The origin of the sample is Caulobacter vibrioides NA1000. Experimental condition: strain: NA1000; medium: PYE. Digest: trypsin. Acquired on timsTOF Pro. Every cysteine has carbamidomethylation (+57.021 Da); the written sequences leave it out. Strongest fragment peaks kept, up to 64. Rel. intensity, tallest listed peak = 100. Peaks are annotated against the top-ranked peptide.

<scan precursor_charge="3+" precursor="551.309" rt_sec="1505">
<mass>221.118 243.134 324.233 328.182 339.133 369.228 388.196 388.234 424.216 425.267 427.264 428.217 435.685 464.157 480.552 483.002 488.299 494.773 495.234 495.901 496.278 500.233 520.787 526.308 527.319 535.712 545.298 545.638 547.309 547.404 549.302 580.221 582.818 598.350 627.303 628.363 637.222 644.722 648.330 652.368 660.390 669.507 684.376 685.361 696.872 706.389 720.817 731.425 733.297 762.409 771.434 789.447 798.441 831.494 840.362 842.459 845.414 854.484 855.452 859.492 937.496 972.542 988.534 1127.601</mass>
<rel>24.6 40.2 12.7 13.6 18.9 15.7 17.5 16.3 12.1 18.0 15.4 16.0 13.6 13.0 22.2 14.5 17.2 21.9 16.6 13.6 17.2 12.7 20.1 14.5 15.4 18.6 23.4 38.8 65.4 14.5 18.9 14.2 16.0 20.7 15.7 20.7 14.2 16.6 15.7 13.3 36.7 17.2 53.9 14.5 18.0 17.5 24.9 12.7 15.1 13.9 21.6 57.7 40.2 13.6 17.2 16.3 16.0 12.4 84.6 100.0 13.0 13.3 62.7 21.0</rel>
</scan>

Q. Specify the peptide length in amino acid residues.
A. Residue count: 15.

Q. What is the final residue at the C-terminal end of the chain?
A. R (arginine).

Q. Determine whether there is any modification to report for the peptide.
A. Nope.

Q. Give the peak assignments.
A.
| m/z | ion |
|---|---|
| 855.452 | b8 |
| 684.376 | y6 |
| 798.441 | b7 |
| 545.638 | p-NH3(3+) |
| 545.298 | p-H2O(3+) |
| 598.350 | b5 |
| 425.267 | y3 |
| 696.872 | y13-H2O(2+) |
| 582.818 | y11-H2O(2+) |
| 526.308 | y4 |
| 762.409 | y14(2+) |
| 652.368 | b6-NH3 |
| 324.233 | b3-NH3 |
| 854.484 | y8 |

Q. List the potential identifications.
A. KLVEQAEGLGTTLHR
Confidence in the match: 99%

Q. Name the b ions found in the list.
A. b5, b7 and b8.

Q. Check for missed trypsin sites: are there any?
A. 1, C-terminal to K1.